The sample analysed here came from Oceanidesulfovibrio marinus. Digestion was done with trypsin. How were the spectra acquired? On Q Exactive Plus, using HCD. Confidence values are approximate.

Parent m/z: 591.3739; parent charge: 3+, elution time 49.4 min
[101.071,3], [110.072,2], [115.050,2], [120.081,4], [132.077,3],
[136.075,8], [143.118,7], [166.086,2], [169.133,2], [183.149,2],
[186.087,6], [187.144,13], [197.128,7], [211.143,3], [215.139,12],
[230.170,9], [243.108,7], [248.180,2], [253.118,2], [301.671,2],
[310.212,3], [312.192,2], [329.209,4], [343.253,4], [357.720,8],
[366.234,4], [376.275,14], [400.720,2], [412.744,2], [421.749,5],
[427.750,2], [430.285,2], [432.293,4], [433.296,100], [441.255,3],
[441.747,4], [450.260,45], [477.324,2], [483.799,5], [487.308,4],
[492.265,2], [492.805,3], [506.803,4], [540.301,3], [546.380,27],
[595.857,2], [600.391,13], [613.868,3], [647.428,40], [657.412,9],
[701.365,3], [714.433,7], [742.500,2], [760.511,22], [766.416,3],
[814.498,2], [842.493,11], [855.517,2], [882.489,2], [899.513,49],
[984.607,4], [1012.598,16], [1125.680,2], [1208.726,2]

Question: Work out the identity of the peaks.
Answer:
101.071,immonium Q
115.050,int GG
186.087,int GQ
187.144,int IT-CO
197.128,int IT-H2O
215.139,int IT
230.170,tag ion
243.108,int GGQ
343.253,b1
376.275,y1
430.285,b2
433.296,y2
487.308,b3
546.380,y3
600.391,b4
647.428,y4
657.412,b5
714.433,b6
742.500,y5-H2O
760.511,y5
814.498,a7
842.493,b7
882.489,b8-NH3
899.513,b8
984.607,a9
1012.598,b9
1125.680,b10
1208.726,b11-H2O

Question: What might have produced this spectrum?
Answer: (tmt)-LSGLGGQGIITLGK(tmt)
Confidence in the match: confident, 99%
Alternative assignments: none in contention